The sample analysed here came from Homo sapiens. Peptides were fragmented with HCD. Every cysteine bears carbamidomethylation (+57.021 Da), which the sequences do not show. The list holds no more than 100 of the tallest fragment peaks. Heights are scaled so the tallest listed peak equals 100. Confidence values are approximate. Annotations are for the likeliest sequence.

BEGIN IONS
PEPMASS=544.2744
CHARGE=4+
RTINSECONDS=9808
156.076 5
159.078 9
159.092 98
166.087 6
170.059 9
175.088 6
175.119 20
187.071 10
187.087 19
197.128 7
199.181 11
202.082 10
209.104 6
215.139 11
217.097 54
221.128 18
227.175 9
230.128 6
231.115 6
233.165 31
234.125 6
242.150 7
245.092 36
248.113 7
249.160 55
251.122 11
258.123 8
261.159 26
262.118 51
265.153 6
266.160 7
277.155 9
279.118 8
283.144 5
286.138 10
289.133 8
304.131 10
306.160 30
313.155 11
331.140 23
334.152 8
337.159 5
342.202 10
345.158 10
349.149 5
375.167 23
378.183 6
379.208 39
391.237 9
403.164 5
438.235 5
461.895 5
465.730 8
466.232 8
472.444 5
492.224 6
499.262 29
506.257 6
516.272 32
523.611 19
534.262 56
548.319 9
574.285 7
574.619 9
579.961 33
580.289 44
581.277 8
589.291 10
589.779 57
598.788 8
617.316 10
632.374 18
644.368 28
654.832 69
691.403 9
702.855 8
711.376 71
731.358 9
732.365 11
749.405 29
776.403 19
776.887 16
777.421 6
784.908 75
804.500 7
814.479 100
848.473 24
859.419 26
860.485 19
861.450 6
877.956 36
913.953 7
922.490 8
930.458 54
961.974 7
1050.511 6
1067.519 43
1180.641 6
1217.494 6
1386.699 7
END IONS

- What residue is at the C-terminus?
  Arginine, R.

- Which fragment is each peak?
  175.119 = y(1)+; 379.208 = y(3)+; 516.272 = y(4)+; 617.316 = y(5)+; 731.358 = y(6)+; 859.419 = y(7)+; 930.458 = y(8)+; 465.730 = y(8)++; 1067.519 = y(9)+; 534.262 = y(9)++; 654.832 = y(11)++; 711.376 = y(12)++; 784.908 = y(13)++; 523.611 = y(13)+++; 877.956 = y(14)++; 262.118 = b(2)+; 349.149 = b(3)+; 589.291 = y(10)-H2O++; 589.779 = y(10)-NH3++; 702.855 = y(12)-NH3++; 776.403 = y(13)-NH3++; 245.092 = b(2)-NH3+; 331.140 = b(3)-H2O+; 403.164 = b(4)-NH3+; 234.125 = a(2)+; 159.078 = int(SA); 199.181 = int(LL-CO); 202.082 = int(NS); 209.104 = int(HA); 227.175 = int(LL); 230.128 = int(AW-CO); 233.165 = int(FL-CO); 242.150 = int(LQ); 258.123 = int(AW); 261.159 = int(FL); 345.158 = int(SAW); 492.224 = int(SAWF); 159.092 = imm W; 466.232 = y(8)++ isotope

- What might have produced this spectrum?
  FNSAWFLLQHAQNTHGFR
Confidence in the match: 99%

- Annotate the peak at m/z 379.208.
  The peak at m/z 379.208 belongs to y(3)+, i.e. the last 3 residues (GFR), charge 1+.

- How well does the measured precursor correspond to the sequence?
  The m/z calculates to 544.2724, so the error is +3.6 ppm.

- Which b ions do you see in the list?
  b2 and b3.